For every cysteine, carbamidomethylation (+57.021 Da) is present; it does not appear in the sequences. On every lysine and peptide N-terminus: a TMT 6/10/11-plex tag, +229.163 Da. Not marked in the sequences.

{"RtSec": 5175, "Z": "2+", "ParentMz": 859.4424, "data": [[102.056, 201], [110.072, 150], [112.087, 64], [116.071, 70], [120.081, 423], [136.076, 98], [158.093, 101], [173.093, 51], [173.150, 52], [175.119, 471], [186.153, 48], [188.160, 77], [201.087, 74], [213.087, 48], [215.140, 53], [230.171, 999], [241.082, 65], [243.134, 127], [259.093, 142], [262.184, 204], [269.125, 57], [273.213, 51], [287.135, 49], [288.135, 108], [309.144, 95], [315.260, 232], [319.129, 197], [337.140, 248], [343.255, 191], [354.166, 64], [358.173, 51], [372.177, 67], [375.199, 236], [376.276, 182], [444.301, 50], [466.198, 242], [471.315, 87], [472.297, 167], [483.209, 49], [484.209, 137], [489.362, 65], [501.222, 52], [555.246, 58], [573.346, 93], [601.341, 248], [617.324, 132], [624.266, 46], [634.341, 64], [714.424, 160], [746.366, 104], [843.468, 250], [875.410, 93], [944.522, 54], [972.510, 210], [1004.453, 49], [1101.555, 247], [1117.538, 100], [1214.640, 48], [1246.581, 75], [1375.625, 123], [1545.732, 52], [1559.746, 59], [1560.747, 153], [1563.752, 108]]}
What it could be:
1) IEELEEEIEAER	50%
2) IEELEEELEAER	50%
Mass alone cannot separate the I and L versions.
Neutral mass: 1716.870 Da
Fragment ions for the leading candidate: {"175.119": "y1", "375.199": "y3", "617.324": "y5", "746.366": "y6", "875.410": "y7", "1004.453": "y8", "1117.538": "y9", "1246.581": "y10", "1375.625": "y11", "343.255": "b1", "472.297": "b2", "601.341": "b3", "714.424": "b4", "843.468": "b5", "972.510": "b6", "1101.555": "b7", "1214.640": "b8", "158.093": "y1-NH3", "287.135": "y2-NH3", "358.173": "y3-NH3", "315.260": "a1", "444.301": "a2", "573.346": "a3", "354.166": "int. EEL-H2O", "372.177": "int. EEL", "501.222": "int. EELE", "102.056": "imm. E", "112.087": "imm. R-NH3", "230.171": "tag ion"}

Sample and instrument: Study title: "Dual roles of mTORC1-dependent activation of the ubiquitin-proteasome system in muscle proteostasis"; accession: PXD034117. Sample source (organism): Mus musculus. Recorded for this sample: material: skeletal muscle. Digestion protease: trypsin. Run on Q Exactive HF.